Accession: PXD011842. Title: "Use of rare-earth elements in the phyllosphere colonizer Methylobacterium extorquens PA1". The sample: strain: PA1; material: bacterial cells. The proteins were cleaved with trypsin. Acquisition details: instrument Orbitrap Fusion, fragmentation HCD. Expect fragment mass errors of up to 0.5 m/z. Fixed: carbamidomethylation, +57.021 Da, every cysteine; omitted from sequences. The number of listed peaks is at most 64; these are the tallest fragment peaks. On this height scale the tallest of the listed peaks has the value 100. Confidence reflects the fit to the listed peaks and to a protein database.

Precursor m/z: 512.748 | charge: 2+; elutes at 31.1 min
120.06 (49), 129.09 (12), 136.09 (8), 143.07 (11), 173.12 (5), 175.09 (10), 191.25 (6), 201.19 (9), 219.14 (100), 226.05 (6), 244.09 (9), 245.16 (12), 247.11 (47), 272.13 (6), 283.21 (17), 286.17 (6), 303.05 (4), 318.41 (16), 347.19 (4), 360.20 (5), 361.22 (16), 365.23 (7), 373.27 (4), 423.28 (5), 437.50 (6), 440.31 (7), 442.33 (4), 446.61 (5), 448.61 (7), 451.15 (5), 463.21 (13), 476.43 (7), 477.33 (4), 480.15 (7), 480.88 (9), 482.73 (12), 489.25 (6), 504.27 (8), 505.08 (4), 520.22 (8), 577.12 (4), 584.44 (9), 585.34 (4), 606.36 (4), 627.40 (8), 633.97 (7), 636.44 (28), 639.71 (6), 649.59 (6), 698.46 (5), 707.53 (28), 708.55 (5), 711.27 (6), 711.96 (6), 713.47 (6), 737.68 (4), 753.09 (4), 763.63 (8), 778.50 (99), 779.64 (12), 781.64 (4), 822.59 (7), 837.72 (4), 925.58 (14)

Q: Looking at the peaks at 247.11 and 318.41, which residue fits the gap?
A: Measured gap 71.30 versus residue mass 71.04: a match to alanine (A).

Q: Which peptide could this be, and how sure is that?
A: VFAACDSVR
Posterior probability: 0.99

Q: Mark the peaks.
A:
- 219.14: a2
- 778.50: y7
- 120.06: imm. F
- 247.11: b2
- 636.44: y5
- 707.53: y6
- 318.41: b3
- 361.22: y3
- 925.58: y8
- 463.21: y8^2
- 779.64: y7+i
- 175.09: y1
- 476.43: y4
- 708.55: y6+i

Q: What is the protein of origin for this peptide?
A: histidine kinase (BK022_09045, A0A1S1P8E4), residues 381 to 389; it is shared, with other genes numbering 1.